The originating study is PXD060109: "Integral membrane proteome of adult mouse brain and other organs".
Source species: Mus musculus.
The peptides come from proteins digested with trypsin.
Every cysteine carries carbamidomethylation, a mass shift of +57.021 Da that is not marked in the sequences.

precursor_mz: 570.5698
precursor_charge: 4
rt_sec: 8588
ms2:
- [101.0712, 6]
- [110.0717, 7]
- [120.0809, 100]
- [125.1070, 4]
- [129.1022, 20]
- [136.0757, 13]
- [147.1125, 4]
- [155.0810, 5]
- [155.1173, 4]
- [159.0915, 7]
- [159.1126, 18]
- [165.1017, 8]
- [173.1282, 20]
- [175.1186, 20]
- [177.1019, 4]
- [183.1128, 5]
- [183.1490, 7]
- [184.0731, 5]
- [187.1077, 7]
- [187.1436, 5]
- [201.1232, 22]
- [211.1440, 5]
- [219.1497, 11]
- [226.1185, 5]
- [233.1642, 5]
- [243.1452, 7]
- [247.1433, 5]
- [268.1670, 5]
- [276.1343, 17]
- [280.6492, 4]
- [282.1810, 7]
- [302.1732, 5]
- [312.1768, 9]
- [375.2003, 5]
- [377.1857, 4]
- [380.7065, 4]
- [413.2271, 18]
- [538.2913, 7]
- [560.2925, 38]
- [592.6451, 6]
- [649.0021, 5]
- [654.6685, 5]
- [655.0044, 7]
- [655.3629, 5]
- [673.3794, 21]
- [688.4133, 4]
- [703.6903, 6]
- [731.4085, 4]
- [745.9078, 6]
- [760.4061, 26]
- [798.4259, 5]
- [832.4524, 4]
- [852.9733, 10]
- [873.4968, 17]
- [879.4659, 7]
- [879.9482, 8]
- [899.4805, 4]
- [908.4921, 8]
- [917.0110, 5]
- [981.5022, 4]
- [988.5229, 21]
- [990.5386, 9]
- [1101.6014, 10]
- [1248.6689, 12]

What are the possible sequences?
#1 LSVFQTINKFLDLSLFTHR (prob. 99%)

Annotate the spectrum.
175.12 -> y1 +R | 312.18 -> y2 +H | 413.23 -> y3 +T | 560.29 -> y4 +F | 280.65 -> y4^2 | 673.38 -> y5 +L | 760.41 -> y6 +S | 380.71 -> y6^2 | 873.50 -> y7 +L | 988.52 -> y8 +D | 1101.60 -> y9 +L | 1248.67 -> y10 +F | 745.91 -> y12^2 +NK | 852.97 -> y14^2 +TI | 917.01 -> y15^2 +Q | 990.54 -> y16^2 +F | 201.12 -> b2 +LS | 655.36 -> y5-H2O | 908.49 -> y15-NH3^2 | 183.11 -> b2-H2O | 282.18 -> b3-H2O | 173.13 -> a2 | 159.11 -> internal-SV-CO | 187.11 -> internal-SV | 219.15 -> internal-VF-CO | 243.15 -> internal-NK | 247.14 -> internal-VF | 276.13 -> internal-FQ | 375.20 -> internal-VFQ | 101.07 -> imm Q | 110.07 -> imm H | 120.08 -> imm F